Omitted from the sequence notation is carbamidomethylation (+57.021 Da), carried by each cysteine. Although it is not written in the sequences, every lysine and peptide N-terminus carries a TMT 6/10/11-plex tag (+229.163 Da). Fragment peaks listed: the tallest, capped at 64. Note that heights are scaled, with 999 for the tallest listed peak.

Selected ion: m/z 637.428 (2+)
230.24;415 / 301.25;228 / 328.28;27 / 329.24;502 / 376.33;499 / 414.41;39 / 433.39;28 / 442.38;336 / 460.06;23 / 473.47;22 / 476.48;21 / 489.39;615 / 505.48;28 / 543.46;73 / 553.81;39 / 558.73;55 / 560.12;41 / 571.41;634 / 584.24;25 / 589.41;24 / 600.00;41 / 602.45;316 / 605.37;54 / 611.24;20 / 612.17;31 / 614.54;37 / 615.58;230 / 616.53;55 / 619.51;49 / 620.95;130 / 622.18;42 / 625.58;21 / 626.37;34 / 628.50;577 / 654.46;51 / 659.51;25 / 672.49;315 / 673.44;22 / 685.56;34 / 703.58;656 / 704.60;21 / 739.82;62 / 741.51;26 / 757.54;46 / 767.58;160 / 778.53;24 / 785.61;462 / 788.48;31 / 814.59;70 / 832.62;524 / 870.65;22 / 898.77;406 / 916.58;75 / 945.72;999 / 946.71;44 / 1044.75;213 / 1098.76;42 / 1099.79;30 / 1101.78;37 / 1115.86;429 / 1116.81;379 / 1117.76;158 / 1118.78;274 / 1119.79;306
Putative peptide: VLETILK
Certainty: high
Alternative assignments: none
Modifications: only the fixed ones
Formula: C54[13C]8H110N10[15N]2O15
Matched intensity: 68%
Bond coverage: 6 of 6
Organism: Homo sapiens
Observed mass: 1272.841 Da
Stretches of unproven order: none
Fragment assignments: a1 at 301.25, b1 at 329.24, y1 at 376.33, a2 at 414.41, b2 at 442.38, y6++ at 473.47, y2 at 489.39, a3 at 543.46, b3 at 571.41, y3 at 602.45, p-H2O++ at 628.50, b4-H2O at 654.46, b4 at 672.49, b4 isotope at 673.44, y4-H2O at 685.56, y4 at 703.58, y4 isotope at 704.60, a5 at 757.54, b5-H2O at 767.58, b5 at 785.61, y5-H2O at 814.59, y5 at 832.62, a6 at 870.65, b6 at 898.77, y6 at 945.72, y6 isotope at 946.71

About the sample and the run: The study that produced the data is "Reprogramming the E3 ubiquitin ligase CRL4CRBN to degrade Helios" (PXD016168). The sample originates from Homo sapiens. The peptides result from digestion with trypsin. Acquisition details: instrument Orbitrap Fusion Lumos, fragmentation CID. Low-resolution MS/MS; allow 0.5 m/z on fragment masses.